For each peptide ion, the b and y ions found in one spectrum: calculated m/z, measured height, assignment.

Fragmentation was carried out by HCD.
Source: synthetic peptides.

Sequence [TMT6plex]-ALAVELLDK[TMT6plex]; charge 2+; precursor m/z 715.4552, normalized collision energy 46
301.207 100 b1
376.276 56 y1
414.291 76 b2
485.328 83 b3
491.303 15 y2
584.397 32 b4
604.387 11 y3
713.440 40 b5
717.471 7 y4
826.524 8 b6
846.513 5 y5
939.608 1 b7
945.582 2 y6
1016.619 1 y7
1054.635 2 b8

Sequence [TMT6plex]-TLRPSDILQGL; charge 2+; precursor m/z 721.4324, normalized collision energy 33
132.102 6 y1
189.123 7 y2
317.182 11 y3
331.218 4 b1
392.748 2 b5++
430.266 2 y4
450.261 60 b6++
506.803 16 b7++
543.350 2 y5
563.345 31 b8++
600.403 7 b3
627.374 100 b9++
655.885 37 b10++
658.377 1 y6
842.462 3 y8
899.515 13 b6
998.563 1 y9
1012.599 7 b7
1111.647 3 y10
1125.683 16 b8
1253.741 4 b9

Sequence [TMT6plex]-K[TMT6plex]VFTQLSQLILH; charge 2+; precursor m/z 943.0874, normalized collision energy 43
156.077 100 y1
269.161 21 y2
382.245 2 y3
587.428 26 b1
588.381 41 b6++
623.388 12 y5
631.897 41 b7++
686.497 13 b2
695.927 29 b8++
752.469 4 b9++
833.565 10 b3
934.613 7 b4
1062.671 14 b5
1175.755 8 b6
1262.787 9 b7
1390.846 9 b8

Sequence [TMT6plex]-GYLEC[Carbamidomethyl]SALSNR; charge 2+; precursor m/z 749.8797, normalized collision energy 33
175.119 100 y1
287.192 63 b1
289.162 15 y2
376.194 27 y3
450.255 77 b2
489.278 18 y4
560.315 18 y5
563.339 58 b3
647.347 20 y6
692.382 83 b4
807.378 64 y7
852.412 27 b5
936.420 36 y8
939.444 38 b6
1010.481 79 b7
1049.504 37 y9
1123.566 39 b8
1210.598 16 b9
1212.568 24 y10
1324.641 28 b10

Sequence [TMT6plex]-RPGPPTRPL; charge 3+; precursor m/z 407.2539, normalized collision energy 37
193.639 15 b1++
229.155 40 y2
242.166 1 b2++
270.676 26 b3++
292.182 5 y5++
319.203 25 b4++
340.708 13 y6++
367.729 7 b5++
385.256 4 y3
386.271 7 b1
418.253 20 b6++
483.324 1 b2
486.303 13 y4
540.346 2 b3
583.356 100 y5
680.409 17 y6
737.430 8 y7
834.483 19 y8
835.499 10 b6

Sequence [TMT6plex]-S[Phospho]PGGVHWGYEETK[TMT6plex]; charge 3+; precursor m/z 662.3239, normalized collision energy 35
376.276 57 y1
397.169 74 b1
422.699 86 b6++
477.323 67 y2
515.739 15 b7++
544.250 39 b8++
551.243 10 b3
571.290 5 y7++
606.366 63 y3
608.264 30 b4
625.781 5 b9++
639.819 15 y8++
690.303 4 b10++
707.333 94 b5
735.409 63 y4
794.901 10 y12++
844.392 19 b6
898.472 34 y5
955.493 100 y6
1141.573 34 y7
1278.632 2 y8